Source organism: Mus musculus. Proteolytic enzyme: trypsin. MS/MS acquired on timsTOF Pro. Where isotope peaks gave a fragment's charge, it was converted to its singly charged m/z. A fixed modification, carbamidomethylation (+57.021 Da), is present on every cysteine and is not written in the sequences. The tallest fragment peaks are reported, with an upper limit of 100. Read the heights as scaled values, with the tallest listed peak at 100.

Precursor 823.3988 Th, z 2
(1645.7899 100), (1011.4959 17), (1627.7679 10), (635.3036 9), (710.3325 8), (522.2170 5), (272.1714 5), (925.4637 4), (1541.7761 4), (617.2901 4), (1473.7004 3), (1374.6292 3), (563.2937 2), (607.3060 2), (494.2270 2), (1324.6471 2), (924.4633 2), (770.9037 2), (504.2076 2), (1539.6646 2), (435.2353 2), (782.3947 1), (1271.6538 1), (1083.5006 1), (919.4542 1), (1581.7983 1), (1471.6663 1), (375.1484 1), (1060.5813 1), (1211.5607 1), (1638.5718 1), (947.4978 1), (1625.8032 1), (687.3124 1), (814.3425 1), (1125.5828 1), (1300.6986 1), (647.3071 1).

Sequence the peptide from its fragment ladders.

The precursor ion (m/z 823.3988, charge 2+) has a neutral mass of 1644.783 Da.

y series read C-terminus first; origin at water plus a proton (19.018):
y2 272.1714: +253.1536 = possibly P + R
y3 435.2353: +163.0639 = Y
y4 563.2937: +128.0584 = Q
y5 710.3325: +147.0388 = M(+15.99)
y? 924.4633: +214.1308 = possibly L/I + T
y? 1011.4959: +87.0326 = S
y? 1271.6538: +260.1579 = possibly F + L/I
y? 1473.7004: +202.0466 = possibly D + S
The gap from the last y ion to the whole peptide (MH+) is 172.09, which corresponds to possibly A + T

b ladder from the N-terminus, baseline proton = 1.007:
b? 375.1484: +374.1411 = a stretch of undetermined residues
b? 522.2170: +147.0686 = F
b? 635.3036: +113.0866 = L/I
b? 1083.5006: +448.1970 = a stretch of undetermined residues
b? 1211.5607: +128.0601 = Q
b? 1374.6292: +163.0685 = Y
b? 1471.6663: +97.0371 = P
Between the last b ion and the whole peptide (MH+ - H2O): 156.11 = R

Reading, N- to C-terminus: [gap 172.09][gap 202.0466]FLS[gap 214.1308]M[Oxidation]QYPR (unresolved stretches are given as masses). Any L could be I.

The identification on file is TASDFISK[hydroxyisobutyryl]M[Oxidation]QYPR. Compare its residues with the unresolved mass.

- TA: calculated 172.085, observed 172.09
- SD: calculated 202.059, observed 202.0466
- K[hydroxyisobutyryl]: calculated 214.132, observed 214.1308
The whole peptide comes to 1644.782 Da, against 1644.783 measured.

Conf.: 0.90
Fragment annotation: p 1645.7899 | y7 1011.4959 | b6 635.3036 | y5 710.3325 | b5 522.2170 | y2 272.1714 | b6-H2O 617.2901 | y11 1473.7004 | b11 1374.6292 | y4 563.2937 | a6 607.3060 | a5 494.2270 | y6 924.4633 | b5-H2O 504.2076 | y3 435.2353 | y9 1271.6538 | b9 1083.5006 | b8-NH3 919.4542 | b12 1471.6663 | b4 375.1484 | y8-CH4SO 1060.5813 | b10 1211.5607 | y7-CH4SO 947.4978